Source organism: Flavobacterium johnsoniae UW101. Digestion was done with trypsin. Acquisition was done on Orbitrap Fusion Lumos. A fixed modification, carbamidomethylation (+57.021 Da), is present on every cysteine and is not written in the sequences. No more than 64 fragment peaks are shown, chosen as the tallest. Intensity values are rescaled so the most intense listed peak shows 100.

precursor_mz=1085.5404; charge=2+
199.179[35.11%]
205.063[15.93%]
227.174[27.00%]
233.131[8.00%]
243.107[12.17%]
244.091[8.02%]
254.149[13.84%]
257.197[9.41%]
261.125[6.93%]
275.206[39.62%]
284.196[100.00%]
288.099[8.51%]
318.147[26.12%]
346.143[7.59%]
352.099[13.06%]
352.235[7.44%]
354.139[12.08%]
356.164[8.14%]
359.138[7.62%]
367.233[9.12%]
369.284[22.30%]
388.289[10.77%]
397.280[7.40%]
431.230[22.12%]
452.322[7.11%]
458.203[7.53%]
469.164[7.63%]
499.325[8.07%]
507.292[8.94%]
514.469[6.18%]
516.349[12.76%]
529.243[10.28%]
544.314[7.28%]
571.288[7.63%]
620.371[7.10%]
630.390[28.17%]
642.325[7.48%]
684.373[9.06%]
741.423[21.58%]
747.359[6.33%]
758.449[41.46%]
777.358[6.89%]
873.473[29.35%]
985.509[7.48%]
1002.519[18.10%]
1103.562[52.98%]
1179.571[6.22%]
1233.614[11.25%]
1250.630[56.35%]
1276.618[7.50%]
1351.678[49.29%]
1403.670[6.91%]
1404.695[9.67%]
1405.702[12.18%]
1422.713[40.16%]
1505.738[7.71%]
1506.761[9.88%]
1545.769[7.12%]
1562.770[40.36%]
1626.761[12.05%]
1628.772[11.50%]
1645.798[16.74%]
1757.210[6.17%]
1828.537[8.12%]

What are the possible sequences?
ILGLM(ox)GM(ox)ATFTEDQNQIKK
ID confidence: 99%
Competing matches: none close

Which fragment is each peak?
199.179 a2
205.063 M(ox)G internal
227.174 b2
233.131 LM(ox)-CO internal
243.107 QN internal
244.091 DQ internal
257.197 y2-H2O
261.125 LM(ox) internal
275.206 y2
284.196 b3
318.147 GLM(ox) internal
352.099 M(ox)GM(ox) internal
369.284 a4
388.289 y3
397.280 b4
431.230 LGLM(ox) internal
499.325 y4-NH3
516.349 y4
544.314 b5
630.390 y5
684.373 b7-CH4SO
741.423 y6-NH3
758.449 y6
873.473 y7
1002.519 y8
1103.562 y9
1233.614 y10-NH3
1250.630 y10
1351.678 y11
1404.695 y12-H2O
1405.702 y12-H2O 13C
1422.713 y12
1562.770 y14-CH4SO
1626.761 y14

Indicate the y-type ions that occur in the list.
y2, y3, y4, y5, y6, y7, y8, y9, y10, y11, y12 and y14.

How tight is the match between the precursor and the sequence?
Referenced to the computed m/z of 1085.5478, the error is -6.8 ppm.

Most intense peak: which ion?
The ion b3 gives the peak at m/z 284.196; it corresponds to the first 3 residues (ILG), charge 1+.

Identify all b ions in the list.
b2, b3, b4 and b5.